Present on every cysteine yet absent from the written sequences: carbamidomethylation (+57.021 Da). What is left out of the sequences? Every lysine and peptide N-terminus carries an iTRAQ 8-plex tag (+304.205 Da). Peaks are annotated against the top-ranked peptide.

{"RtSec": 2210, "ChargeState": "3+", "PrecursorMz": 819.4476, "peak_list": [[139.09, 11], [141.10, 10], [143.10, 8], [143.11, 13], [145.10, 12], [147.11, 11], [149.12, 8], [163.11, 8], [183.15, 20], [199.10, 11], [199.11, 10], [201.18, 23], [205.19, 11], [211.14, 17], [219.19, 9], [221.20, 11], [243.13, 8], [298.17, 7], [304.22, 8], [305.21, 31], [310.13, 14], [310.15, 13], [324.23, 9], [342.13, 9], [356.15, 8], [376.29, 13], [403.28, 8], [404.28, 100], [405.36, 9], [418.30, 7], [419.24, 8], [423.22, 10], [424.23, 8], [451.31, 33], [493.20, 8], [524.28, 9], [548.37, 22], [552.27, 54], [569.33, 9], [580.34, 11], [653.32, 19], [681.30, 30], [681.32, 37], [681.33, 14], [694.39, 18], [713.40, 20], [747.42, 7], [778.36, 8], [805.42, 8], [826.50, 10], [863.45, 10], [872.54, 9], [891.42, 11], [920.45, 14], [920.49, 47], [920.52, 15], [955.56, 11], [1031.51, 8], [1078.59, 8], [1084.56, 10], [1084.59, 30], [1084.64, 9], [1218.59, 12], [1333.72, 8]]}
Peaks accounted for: {"b1": 404.28, "y5": 920.49, "y1": 451.31, "tag ion": 305.21, "b7": 1084.59, "b4": 713.40, "y3": 694.39, "a1": 376.29, "y2": 580.34, "internal-PPDI": 423.22, "b5": 826.50, "y12-H2O++": 863.45, "y4-H2O": 805.42, "y6-H2O": 1031.51}
Candidate: VPPDIEEPLLEPENEK - strong, 90%
Cleavages seen: 8 of 15
Organism: Felis catus
Measured neutral mass: 2455.321 Da
Residues whose order the peaks leave open: P2-D4, P8-E11, P12-E13

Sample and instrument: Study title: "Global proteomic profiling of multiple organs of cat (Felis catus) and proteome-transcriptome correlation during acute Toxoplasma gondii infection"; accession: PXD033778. Organism: Felis catus. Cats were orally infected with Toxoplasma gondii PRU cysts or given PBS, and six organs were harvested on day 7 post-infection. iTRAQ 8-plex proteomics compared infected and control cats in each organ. Conditions of this sample: time: 7 days post-infection. Proteolysis was carried out with trypsin. Which instrument? TripleTOF 5600.